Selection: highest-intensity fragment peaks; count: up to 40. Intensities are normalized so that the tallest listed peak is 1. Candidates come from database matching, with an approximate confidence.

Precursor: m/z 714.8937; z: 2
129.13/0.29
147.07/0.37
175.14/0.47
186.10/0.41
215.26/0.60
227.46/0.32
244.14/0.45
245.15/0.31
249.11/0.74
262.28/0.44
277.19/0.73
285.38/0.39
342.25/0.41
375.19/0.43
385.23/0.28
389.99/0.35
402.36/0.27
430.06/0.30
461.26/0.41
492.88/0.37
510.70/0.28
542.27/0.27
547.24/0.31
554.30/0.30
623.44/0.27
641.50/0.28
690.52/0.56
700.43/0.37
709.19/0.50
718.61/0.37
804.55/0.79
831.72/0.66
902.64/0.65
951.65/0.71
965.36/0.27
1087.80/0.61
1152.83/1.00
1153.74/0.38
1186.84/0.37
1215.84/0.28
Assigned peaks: 175.14 [y1+] | 262.28 [y2+] | 375.19 [y3+] | 718.61 [y6+] | 831.72 [y7+] | 902.64 [y8+] | 1087.80 [y10+] | 1186.84 [y11+] | 342.25 [b3+] | 641.50 [y12-H2O++] | 215.26 [a2+]
Candidates, best first:
#1 EIVNAAINQTLSR, probability 0.99
Modifications: none
Formula: C60H105N19O21
Monoisotopic mass: 1427.7732 Da
Error: -0.3 ppm
Protein match: Multifunctional fusion protein (secD, Q9RTE3)
Residues: 688-700
Taxon: Deinococcus radiodurans
Precursor neutral mass: 1427.773 Da
Order not shown by the fragments: E1-I2, N4-A5, N8-T10

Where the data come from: Proteins were digested with trypsin. Note that fragmentation was by HCD. Low-resolution MS/MS; allow 0.5 m/z on fragment masses.